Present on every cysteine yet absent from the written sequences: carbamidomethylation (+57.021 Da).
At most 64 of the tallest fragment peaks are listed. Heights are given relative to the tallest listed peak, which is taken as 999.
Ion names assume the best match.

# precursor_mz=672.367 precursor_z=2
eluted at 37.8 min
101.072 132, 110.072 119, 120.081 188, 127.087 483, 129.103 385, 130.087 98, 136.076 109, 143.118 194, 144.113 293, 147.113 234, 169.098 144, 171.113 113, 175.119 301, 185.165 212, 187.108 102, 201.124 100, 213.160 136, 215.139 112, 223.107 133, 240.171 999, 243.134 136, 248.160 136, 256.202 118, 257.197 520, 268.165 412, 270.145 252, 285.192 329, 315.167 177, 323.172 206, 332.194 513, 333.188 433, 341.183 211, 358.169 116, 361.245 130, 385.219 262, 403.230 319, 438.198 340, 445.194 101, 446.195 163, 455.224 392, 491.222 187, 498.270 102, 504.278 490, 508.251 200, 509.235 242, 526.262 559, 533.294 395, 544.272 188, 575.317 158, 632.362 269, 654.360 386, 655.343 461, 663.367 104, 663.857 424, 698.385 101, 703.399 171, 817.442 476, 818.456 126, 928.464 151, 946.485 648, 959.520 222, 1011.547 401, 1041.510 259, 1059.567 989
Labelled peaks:
y1 175.12
y3 333.19
y9 959.52
b3 385.22
b6 698.39
b9 1011.55
y6-17(2+) 315.17
b6-17(2+) 341.18
parent-18(2+) 663.37
parent-17(2+) 663.86
Sequence: RLDLAEVVDASR
P(correct): 45%
Next best: RLDIAEVVDASR [45%]
Precursor neutral mass: 1342.719 Da

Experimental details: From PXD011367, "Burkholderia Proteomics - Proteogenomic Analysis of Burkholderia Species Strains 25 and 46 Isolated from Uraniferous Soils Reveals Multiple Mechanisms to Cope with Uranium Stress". Organism(s): Burkholderia sp. H5.7(2011). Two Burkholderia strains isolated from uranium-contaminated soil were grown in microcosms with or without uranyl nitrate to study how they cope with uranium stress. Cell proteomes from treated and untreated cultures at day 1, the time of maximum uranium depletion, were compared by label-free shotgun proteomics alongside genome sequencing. For digestion, trypsin was used. For these measurements the instrument was Q Exactive.